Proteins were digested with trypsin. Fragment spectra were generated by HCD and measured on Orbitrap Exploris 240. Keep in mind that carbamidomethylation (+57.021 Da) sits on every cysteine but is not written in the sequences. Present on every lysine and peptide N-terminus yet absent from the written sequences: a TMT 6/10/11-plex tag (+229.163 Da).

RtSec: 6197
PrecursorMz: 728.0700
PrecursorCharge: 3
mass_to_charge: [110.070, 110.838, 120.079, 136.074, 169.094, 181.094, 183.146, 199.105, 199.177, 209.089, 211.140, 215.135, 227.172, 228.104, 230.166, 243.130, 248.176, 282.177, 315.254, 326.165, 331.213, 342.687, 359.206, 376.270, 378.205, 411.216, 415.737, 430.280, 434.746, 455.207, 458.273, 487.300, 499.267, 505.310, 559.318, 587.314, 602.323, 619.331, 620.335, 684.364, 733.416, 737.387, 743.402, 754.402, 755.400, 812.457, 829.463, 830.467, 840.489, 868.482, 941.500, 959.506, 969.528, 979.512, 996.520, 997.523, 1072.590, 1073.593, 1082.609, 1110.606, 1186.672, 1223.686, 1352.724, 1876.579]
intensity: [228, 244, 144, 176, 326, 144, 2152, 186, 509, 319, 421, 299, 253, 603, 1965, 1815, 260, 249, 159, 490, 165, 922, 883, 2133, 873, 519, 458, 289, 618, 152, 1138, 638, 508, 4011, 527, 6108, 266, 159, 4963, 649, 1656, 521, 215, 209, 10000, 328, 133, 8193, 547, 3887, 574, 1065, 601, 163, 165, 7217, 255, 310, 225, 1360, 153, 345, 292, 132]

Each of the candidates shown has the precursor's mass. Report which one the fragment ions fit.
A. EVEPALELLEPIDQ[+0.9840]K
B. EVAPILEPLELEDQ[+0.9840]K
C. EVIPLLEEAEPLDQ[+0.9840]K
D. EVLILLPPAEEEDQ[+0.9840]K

Best fit: A
Ion matches (b and y): 18 for A, 5 for B, 11 for C and 5 for D.

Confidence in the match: firm
Assignments: 169.094 = int(PA), 183.146 = int(PI-CO), 199.177 = int(LL-CO), 211.140 = int(PI), 215.135 = int(LE-CO), 227.172 = int(LL), 230.166 = whole tag, 243.130 = int(LE), 282.177 = int(PAL), 326.165 = int(VEP), 331.213 = a1, 359.206 = b1, 376.270 = y1, 411.216 = int(EPAL), 415.737 = y5++, 430.280 = a2, 455.207 = int(EPID), 458.273 = b2, 487.300 = y2-H2O, 505.310 = y2, 559.318 = a3, 587.314 = b3, 602.323 = y3-H2O, 620.335 = y3, 684.364 = b4, 733.416 = y4, 737.387 = b5-H2O, 755.400 = b5, 812.457 = y5-H2O, 830.467 = y5, 840.489 = a6, 868.482 = b6, 941.500 = y6-H2O, 959.506 = y6, 969.528 = a7, 979.512 = b7-H2O, 997.523 = b7, 1072.590 = y7, 1073.593 = y7 isotope, 1082.609 = a8, 1110.606 = b8, 1223.686 = b9, 1352.724 = b10